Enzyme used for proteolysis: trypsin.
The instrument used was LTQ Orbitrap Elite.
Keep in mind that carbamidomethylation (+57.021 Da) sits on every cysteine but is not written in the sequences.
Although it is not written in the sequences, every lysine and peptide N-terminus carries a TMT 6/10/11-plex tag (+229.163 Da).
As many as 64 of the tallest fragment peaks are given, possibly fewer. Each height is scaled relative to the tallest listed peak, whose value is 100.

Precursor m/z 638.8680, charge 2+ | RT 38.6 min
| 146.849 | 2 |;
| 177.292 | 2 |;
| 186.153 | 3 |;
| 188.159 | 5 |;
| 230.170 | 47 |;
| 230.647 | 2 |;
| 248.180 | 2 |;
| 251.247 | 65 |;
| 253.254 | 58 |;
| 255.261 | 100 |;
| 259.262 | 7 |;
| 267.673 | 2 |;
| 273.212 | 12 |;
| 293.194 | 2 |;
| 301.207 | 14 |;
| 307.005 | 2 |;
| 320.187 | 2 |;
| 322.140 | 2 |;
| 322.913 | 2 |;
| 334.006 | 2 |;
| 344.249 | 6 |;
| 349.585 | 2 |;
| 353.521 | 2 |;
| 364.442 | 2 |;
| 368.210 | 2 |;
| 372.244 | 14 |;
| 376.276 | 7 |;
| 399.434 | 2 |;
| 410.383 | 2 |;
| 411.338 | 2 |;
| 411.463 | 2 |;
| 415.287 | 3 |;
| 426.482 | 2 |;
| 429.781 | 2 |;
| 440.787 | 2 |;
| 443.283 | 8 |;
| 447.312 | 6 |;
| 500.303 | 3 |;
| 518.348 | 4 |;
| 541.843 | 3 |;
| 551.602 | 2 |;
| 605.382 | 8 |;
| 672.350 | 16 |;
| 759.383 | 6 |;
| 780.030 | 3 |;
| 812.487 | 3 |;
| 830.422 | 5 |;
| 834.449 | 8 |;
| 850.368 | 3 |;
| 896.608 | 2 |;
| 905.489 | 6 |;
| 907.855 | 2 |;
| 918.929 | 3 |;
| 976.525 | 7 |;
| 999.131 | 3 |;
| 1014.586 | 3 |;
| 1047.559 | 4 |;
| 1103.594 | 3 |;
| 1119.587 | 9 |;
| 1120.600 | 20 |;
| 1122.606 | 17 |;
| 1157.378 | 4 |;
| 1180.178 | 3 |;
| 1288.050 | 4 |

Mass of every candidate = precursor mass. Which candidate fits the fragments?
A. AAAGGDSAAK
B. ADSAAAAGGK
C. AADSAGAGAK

A = AAAGGDSAAK. The number of matched b and y ions is 14 for A, 3 for B and 7 for C.

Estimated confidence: 99%
Peak labels: 230.17: cleaved tag | 273.21: a1 | 301.21: b1 | 344.25: a2 | 372.24: b2 | 376.28: y1 | 415.29: a3 | 443.28: b3 | 447.31: y2 | 500.30: b4 | 518.35: y3 | 605.38: y4 | 672.35: b6 | 759.38: b7 | 830.42: b8 | 834.45: y7 | 905.49: y8 | 976.53: y9